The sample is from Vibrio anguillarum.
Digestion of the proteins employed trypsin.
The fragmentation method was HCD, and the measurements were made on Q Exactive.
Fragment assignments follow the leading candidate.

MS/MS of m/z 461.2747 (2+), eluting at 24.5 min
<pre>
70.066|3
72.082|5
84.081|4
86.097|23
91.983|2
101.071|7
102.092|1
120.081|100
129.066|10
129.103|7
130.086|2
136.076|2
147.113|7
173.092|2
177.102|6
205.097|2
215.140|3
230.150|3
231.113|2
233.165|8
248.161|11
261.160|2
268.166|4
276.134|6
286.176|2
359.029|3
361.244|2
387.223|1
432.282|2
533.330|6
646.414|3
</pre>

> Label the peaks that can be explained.
y1 147.113
y2 248.161
y3 361.244
y4 432.282
y5 533.330
y6 646.414
b2 129.066
b3 276.134
y1-H2O 129.103
y1-NH3 130.086
y2-H2O 230.150
a2 101.071
internal TA 173.092
internal GF-CO 177.102
internal GF 205.097
internal LT 215.140
internal FL-CO 233.165
internal FL 261.160
internal LTA-H2O 268.166
internal LTA 286.176
internal TAIT 387.223
imm. K-NH3 84.081
imm. L/I 86.097
imm. F 120.081

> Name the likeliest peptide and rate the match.
AGFLTAITK
How sure: high, 99%

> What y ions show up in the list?
y1, y2, y3, y4, y5 and y6.

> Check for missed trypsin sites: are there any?
There are none.

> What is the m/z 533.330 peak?
The annotation at m/z 533.330 is y5, which stands for the last 5 residues (TAITK), charge 1+.

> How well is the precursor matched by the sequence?
A theoretical m/z of 461.2738 puts the error at +1.9 ppm.